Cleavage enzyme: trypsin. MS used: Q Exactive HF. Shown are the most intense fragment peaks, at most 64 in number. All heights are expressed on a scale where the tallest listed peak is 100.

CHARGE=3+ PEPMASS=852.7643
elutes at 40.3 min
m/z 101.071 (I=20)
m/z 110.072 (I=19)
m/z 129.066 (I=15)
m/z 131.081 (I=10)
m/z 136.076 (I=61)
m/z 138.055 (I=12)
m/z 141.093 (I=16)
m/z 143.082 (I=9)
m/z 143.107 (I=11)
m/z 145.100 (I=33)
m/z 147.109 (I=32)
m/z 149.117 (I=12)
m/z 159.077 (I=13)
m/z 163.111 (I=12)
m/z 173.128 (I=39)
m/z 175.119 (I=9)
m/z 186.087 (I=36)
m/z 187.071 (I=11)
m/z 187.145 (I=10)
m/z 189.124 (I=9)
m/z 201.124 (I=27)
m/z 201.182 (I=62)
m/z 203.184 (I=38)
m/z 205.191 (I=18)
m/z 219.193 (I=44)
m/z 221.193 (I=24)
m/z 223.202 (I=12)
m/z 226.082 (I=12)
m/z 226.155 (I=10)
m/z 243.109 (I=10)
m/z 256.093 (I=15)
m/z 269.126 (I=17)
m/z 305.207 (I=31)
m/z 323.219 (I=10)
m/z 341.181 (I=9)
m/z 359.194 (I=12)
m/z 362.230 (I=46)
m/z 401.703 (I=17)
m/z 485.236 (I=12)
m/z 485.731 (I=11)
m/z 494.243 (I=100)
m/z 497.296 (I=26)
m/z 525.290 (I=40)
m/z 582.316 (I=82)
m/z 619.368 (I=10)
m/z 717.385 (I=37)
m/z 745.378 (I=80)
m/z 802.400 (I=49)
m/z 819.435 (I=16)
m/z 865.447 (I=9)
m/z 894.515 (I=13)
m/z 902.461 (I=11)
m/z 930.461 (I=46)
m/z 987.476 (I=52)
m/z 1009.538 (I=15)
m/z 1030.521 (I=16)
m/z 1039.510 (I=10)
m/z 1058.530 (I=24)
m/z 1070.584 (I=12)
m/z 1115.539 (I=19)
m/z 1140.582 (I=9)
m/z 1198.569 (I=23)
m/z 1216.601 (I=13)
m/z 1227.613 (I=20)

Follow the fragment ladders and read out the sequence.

Charge 3+ and m/z 852.7643 put the neutral mass of the precursor at 2555.271 Da.

In the y series, reading runs from the C-terminus and begins at water plus a proton (19.018):
y2 189.124: +170.106 = a gap, perhaps A + V, or G + L/I
y 894.515: +705.391 = a stretch that the mass alone does not identify
y 1009.538: +115.023 = D
y 1140.582: +131.044 = M
y 1227.613: +87.031 = S
How far from the last y ion to MH+? 1328.67 = a stretch that the mass alone does not identify

b series from the N-terminal end, starting value H+ (1.007):
b1 362.230: +361.223 = G with the terminal +304.21
b2 525.290: +163.060 = Y
b3 582.316: +57.026 = G
b4 745.378: +163.062 = Y
b5 802.400: +57.022 = G
b6 930.461: +128.061 = Q
b7 987.476: +57.015 = G
b8 1058.530: +71.054 = A
b9 1115.539: +57.009 = G
b10 1216.601: +101.062 = T

Given the precursor mass, the b ion at 1216.601 and the y ion at 1227.613 break bonds that are 113.07 apart: L/I

Reading, N- to C-terminus: (itraq8)-GYGYGQGAGTLSMD[gap 705.391][gap 170.106] (unresolved stretches are given as masses). Leu and Ile weigh the same, so both are written L.

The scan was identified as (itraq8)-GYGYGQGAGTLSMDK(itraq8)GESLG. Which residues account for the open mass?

705.391: K(itraq8)GES, 705.396 by calculation
170.106: LG, 170.106 by calculation
Calculated mass 2555.279 Da; observed 2555.271 Da.

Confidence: 0.99
Assignments: 101.071 (Imm-Q), 129.066 (internal GA), 131.081 (internal GT-28), 136.076 (Imm-Y), 159.077 (internal GT), 173.128 (internal LS-28), 186.087 (internal GQ), 187.071 (internal GE), 189.124 (y2), 201.124 (internal LS), 243.109 (internal GQG), 362.230 (b1), 497.296 (a2), 525.290 (b2), 582.316 (b3), 619.368 (internal K(itraq8)GE), 717.385 (a4), 745.378 (b4), 802.400 (b5), 894.515 (y6), 902.461 (a6), 930.461 (b6), 987.476 (b7), 1009.538 (y7), 1030.521 (a8), 1039.510 (b15-17^2), 1058.530 (b8), 1115.539 (b9), 1140.582 (y8), 1198.569 (b10-18), 1216.601 (b10), 1227.613 (y9)